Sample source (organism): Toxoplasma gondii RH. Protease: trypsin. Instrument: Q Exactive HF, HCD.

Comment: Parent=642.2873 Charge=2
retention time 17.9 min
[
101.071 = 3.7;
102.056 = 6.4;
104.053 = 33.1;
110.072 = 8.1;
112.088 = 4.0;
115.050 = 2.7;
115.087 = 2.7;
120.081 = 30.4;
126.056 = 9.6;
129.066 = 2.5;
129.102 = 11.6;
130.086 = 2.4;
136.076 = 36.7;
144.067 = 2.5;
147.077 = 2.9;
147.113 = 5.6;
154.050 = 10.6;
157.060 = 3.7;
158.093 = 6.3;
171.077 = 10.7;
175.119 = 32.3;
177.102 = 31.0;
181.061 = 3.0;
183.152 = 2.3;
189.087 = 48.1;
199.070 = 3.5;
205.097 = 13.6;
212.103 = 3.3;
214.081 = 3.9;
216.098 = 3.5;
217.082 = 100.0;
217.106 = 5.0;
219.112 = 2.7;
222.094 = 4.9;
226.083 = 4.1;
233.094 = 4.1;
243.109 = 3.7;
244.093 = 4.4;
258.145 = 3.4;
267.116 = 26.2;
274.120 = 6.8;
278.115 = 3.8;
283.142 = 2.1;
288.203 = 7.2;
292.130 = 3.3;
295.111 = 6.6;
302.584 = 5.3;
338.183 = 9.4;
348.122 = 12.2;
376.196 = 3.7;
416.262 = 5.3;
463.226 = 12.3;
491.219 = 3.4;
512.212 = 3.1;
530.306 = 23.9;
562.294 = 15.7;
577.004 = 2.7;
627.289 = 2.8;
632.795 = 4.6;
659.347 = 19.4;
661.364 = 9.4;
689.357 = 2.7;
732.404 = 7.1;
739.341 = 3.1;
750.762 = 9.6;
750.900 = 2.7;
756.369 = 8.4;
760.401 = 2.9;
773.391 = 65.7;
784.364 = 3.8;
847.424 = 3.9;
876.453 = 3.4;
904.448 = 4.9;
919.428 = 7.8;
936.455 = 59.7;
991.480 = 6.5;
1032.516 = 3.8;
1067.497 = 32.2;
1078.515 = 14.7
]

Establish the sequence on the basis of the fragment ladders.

Converting the precursor at m/z 642.2873 (2+) to neutral mass gives 1282.560 Da.

The y series goes from the C-terminus, and its starting value is water plus a proton (19.018):
y1 175.119: +156.101 = R
y2 288.203: +113.084 = L/I
y3 416.262: +128.059 = Q
y4 530.306: +114.044 = N
y5 659.347: +129.041 = E
y6 773.391: +114.044 = N
y7 936.455: +163.064 = Y
y8 1067.497: +131.042 = M
Last y -> MH+ (whole peptide): 216.07 = possibly D + T, or E + S (order not shown)

b series, read from the N-terminus, starting from a proton (1.007):
b2 217.082: +216.075 = possibly D + T, or E + S (order not shown)
b3 348.122: +131.040 = M

So far the sequence reads {216.075}MYNENQLR, with masses in place of the unread parts. Read L as L or I.

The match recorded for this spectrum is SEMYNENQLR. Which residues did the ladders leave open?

Gap 216.075 -> SE (216.075)
The whole peptide comes to 1282.561 Da, against 1282.560 measured.

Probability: 99%
Peaks accounted for: 175.119 -> y1; 288.203 -> y2; 416.262 -> y3; 530.306 -> y4; 659.347 -> y5; 773.391 -> y6; 936.455 -> y7; 1067.497 -> y8; 217.082 -> b2; 348.122 -> b3; 158.093 -> y1-NH3; 756.369 -> y6-NH3; 919.428 -> y7-NH3; 199.070 -> b2-H2O; 189.087 -> a2; 216.098 -> internal-NE-CO; 226.083 -> internal-NE-H2O; 243.109 -> internal-NQ; 244.093 -> internal-NE; 267.116 -> internal-MY-CO; 278.115 -> internal-YN; 295.111 -> internal-MY; 101.071 -> imm(Q); 102.056 -> imm(E); 104.053 -> imm(M); 112.088 -> imm(R-NH3); 136.076 -> imm(Y)